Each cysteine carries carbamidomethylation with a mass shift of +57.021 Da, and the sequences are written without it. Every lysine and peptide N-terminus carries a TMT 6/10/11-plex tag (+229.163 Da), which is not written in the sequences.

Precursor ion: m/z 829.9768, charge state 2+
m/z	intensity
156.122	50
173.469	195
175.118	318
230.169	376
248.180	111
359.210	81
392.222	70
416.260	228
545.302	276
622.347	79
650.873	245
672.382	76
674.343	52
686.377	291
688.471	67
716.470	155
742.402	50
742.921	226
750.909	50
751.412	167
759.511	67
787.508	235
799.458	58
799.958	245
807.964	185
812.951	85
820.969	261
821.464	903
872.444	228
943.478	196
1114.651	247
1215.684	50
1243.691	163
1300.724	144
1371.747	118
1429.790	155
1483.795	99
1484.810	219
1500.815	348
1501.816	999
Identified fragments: 175.118 = y1; 230.169 = whole tag; 359.210 = b1; 416.260 = y3; 545.302 = y4; 622.347 = b7^2; 650.873 = y9^2; 674.343 = y5; 686.377 = b8^2; 688.471 = a2; 716.470 = b2; 742.921 = b9^2; 759.511 = a3; 787.508 = b3; 820.969 = parent-18^2; 821.464 = parent-17^2; 872.444 = y7; 943.478 = y8; 1114.651 = b6; 1243.691 = b7; 1300.724 = y9; 1371.747 = b8
Peptide call: EKAPTEEQLR
Confidence: secure
Other possibilities: nothing close
Elemental formula: C66[13C]8H125N17[15N]2O23
Calculated monoisotopic mass: 1657.9405 Da
Mass error: -0.9 ppm
Share of listed intensity explained: 61%
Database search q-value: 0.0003
Protein: Putative transcription elongation factor (CTHT_0060860, G0SF55)
Residues: 35-44
Species: Chaetomium thermophilum
Precursor neutral mass: 1657.939 Da
Order not shown by the fragments: P4-T5

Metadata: Species of origin: Thermochaetoides thermophila. Recorded for this sample: strain: CGMCC 3.17990; material: mycelium; medium: CCM medium; time: 3 days growth; temperature: 30, 50 and 55 °C mixed in one TMT set; fraction: 7. Peptides were generated by digestion with trypsin. Fragmentation: HCD; instrument: Q Exactive Plus.